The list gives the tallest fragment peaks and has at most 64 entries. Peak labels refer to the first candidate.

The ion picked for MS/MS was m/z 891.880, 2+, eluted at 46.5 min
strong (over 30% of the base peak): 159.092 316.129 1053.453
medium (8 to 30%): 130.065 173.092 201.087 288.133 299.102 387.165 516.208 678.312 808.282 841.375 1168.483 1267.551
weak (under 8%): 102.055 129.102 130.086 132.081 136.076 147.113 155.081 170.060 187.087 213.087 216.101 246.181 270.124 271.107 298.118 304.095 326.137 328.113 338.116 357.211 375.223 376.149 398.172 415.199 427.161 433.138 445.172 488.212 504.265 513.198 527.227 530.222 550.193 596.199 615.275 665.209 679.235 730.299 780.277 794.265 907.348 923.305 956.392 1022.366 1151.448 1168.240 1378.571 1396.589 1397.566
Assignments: 102.055 (immonium E); 129.102 (y1-H2O); 130.086 (y1-NH3); 136.076 (immonium Y); 147.113 (y1); 159.092 (immonium W); 173.092 (a2); 201.087 (b2); 213.087 (DP internal); 246.181 (y2); 288.133 (EW-CO internal); 298.118 (EW-H2O internal); 304.095 (C(+71.04)E internal); 316.129 (EW internal); 328.113 (DPD internal); 338.116 (YC(+71.04) internal); 357.211 (y3-H2O); 375.223 (y3); 376.149 (PDY internal); 387.165 (b3); 415.199 (WEV internal); 427.161 (EWE-H2O internal); 433.138 (C(+71.04)EE internal); 445.172 (EWE internal); 488.212 (a4); 504.265 (y4); 516.208 (b4); 527.227 (y8++); 530.222 (WEVD internal); 550.193 (PDYC(+71.04) internal); 596.199 (YC(+71.04)EE internal); 615.275 (b5); 678.312 (y5); 679.235 (PDYC(+71.04)E internal); 730.299 (b6); 808.282 (PDYC(+71.04)EE internal); 841.375 (y6); 956.392 (y7); 1053.453 (y8); 1151.448 (y9-NH3); 1168.483 (y9); 1267.551 (y10); 1378.571 (y11-H2O); 1396.589 (y11)
Best hit: AEWEVDPDYC(+71.04)EEVK
Match probability: 0.90
Matched intensity: 84%
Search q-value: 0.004
From protein: Extracellular serine/threonine protein kinase FAM20C (FAM20C, Q8IXL6)
Species: Homo sapiens
Neutral mass: 1781.745 Da
Order not fixed by the main ion series: A1-E2

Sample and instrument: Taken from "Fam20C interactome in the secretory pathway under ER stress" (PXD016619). The sample originates from Homo sapiens. Conditions of this sample: strain: HepG2; material: cells; genotype: FLAG-tagged Fam20C overexpression; extract: anti-FLAG immunoprecipitation, in-gel digest. The proteins were cleaved with trypsin. For these measurements the instrument was Q Exactive and fragmentation was done by HCD.